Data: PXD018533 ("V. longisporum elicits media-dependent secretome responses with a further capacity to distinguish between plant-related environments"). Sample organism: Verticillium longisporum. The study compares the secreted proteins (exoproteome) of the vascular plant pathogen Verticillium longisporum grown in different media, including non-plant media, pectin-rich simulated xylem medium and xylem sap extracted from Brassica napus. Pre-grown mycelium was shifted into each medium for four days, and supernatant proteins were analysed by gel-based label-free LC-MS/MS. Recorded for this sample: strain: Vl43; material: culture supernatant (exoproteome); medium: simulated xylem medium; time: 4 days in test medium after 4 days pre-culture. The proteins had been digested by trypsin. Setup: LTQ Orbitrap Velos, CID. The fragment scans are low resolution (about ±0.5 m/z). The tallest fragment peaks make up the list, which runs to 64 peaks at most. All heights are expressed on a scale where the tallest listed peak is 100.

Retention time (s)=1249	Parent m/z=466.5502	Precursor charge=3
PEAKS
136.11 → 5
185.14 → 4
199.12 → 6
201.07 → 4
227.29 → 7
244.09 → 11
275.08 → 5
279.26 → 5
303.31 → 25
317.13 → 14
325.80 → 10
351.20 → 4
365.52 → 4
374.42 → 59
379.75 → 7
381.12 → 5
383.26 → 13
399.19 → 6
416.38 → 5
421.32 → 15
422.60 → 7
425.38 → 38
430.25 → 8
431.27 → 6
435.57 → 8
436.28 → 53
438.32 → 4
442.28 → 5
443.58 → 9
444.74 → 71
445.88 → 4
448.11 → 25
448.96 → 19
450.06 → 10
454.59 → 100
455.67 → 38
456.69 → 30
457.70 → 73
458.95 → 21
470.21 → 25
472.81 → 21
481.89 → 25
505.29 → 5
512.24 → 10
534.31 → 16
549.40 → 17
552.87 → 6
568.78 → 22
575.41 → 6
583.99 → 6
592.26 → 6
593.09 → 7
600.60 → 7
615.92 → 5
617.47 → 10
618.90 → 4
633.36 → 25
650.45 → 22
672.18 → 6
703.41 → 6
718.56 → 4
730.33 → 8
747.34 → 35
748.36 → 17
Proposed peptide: SRPEYDTLC[Carbamidomethyl]EK
Estimated probability: 99%
PTMs: carbamidomethylation on C9
Elemental formula: C58H92N16O22S
Precursor error: -0.4 ppm
Precursor neutral mass: 1396.629 Da
Termini: one end was not made by the enzyme
Order not fixed by the main ion series: S1-R2, P3-E4, C9-K11
Ions assigned: 436.28 (y3); 549.40 (y4); 650.45 (y5); 325.80 (y5++); 383.26 (y6++); 244.09 (b2); 470.21 (b4); 633.36 (b5); 425.38 (b7++); 481.89 (b8++); 568.78 (y9-H2O++); 472.81 (b8-H2O++); 617.47 (b10-H2O++); 374.42 (y6-H2O++ or b6++); 136.11 (Y immonium)